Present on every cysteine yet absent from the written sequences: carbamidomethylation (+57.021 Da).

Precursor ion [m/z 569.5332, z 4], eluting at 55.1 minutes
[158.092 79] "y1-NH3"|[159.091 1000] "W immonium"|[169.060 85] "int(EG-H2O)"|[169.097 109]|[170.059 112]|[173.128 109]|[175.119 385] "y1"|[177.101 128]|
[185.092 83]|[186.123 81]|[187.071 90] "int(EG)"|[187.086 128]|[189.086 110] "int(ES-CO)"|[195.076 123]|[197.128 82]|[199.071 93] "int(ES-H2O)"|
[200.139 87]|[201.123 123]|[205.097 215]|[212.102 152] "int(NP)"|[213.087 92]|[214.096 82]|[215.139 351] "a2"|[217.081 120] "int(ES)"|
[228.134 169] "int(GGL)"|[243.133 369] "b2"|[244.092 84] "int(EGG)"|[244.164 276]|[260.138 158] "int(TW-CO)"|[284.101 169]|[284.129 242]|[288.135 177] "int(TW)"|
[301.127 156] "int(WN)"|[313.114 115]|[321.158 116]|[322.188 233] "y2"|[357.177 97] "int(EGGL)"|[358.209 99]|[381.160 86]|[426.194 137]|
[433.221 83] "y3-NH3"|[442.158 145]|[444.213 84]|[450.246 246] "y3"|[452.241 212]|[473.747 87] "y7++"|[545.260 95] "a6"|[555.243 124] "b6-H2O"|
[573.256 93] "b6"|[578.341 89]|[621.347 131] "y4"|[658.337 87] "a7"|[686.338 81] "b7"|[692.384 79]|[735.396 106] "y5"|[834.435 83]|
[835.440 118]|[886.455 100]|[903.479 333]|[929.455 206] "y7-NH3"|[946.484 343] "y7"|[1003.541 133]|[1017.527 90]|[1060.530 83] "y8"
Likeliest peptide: IESEGGLIETWNPNNK(+43.01)QFR
Chance of being right: 85%
Not ruled out: -
Formula: C99H151N29O33
Error: +0.3 ppm
Share of listed intensity explained: 57%
Measured neutral mass: 2274.104 Da
Residues whose order the peaks leave open: I1-E2, S3-G6, I8-W11, P13-N14

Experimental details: Protease used: trypsin. Note that fragmentation was by HCD.